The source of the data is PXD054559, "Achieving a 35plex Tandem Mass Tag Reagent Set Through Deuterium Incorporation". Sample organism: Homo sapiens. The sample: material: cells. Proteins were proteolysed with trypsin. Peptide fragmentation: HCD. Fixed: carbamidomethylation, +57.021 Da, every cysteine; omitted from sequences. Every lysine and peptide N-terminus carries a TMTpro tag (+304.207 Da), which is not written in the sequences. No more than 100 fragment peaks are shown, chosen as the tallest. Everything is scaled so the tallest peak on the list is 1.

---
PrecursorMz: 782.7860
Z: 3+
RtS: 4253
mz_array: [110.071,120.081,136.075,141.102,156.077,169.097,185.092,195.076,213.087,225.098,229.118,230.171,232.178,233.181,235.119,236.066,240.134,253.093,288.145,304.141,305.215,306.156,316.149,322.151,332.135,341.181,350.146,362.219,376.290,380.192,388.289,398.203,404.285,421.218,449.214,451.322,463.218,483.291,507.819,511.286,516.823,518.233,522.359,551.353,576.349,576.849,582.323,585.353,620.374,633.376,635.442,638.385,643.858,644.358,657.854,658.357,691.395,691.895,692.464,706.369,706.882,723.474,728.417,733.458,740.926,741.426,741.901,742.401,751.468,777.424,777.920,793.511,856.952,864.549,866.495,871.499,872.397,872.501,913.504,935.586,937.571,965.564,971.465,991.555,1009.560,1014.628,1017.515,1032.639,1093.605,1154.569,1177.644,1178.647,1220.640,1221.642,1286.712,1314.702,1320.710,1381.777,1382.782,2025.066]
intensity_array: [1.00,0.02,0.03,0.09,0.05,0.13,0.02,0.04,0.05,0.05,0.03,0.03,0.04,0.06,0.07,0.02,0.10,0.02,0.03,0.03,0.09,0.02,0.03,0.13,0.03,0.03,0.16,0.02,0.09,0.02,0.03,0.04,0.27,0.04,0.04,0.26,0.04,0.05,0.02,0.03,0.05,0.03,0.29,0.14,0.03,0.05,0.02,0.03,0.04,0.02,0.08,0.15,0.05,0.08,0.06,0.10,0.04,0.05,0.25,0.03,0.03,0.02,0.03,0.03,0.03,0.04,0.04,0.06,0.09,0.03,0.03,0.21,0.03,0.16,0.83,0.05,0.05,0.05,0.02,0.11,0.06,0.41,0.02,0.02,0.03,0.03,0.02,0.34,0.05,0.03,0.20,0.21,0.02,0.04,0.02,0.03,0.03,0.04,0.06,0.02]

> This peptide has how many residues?
A total of 17 residues.

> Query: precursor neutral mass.
Result 2345.336 Da; calc: (m/z − 1.00728) × 3.

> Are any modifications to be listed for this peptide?
The answer is no.

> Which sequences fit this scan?
* VFSLDVPDHPAATGLAK 99%

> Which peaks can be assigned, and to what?
  110.071 immonium H
  866.495 b5
  965.564 b6
  1032.639 y8
  522.359 y2
  404.285 b1
  451.322 y1
  692.464 y4
  793.511 y5
  1178.647 b8 13C
  1177.644 b8
  350.146 internal PDH
  864.549 y6
  638.385 b3
  551.353 b2
  169.097 internal PA
  935.586 y7
  240.134 internal PAA
  658.357 b9 2+ 13C
  751.468 b4
  305.215 cleaved tag
  141.102 internal PA-CO
  376.290 a1
  635.442 y3
  235.119 internal HP
  657.854 b9 2+
  937.571 a6
  742.401 b11 2+ 13C
  1382.782 y11 13C
  691.895 y11 2+ 13C
  225.098 internal DH-CO
  516.823 y8 2+
  213.087 internal PD
  576.849 y9-H2O 2+ 13C
  741.426 y12 2+ 13C
  1381.777 y11
  620.374 b3-H2O
  463.218 internal FSLD
  449.214 internal VPDH
  691.395 y11 2+
  398.203 internal PAATG
  741.901 b11 2+
  740.926 y12 2+
  777.920 b12 2+ 13C
  576.349 y9-H2O 2+
  1014.628 y8-H2O
  1314.702 b9
  341.181 internal PAAT
  733.458 b4-H2O
  777.424 b12 2+
  518.233 internal PDHPA
  585.353 y9 2+
  316.149 internal SLD
  511.286 internal PAATGL
  229.118 internal LD
  306.156 internal HPA
  1286.712 a9
  253.093 internal DH
  120.081 immonium F
  723.474 a4
  507.819 y8-H2O 2+
  185.092 internal PD-CO

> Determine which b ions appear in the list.
b1, b2, b3, b4, b5, b6, b8, b9, b11 and b12.

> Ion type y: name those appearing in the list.
y1, y2, y3, y4, y5, y6, y7, y8, y9, y11 and y12.

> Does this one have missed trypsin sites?
Zero.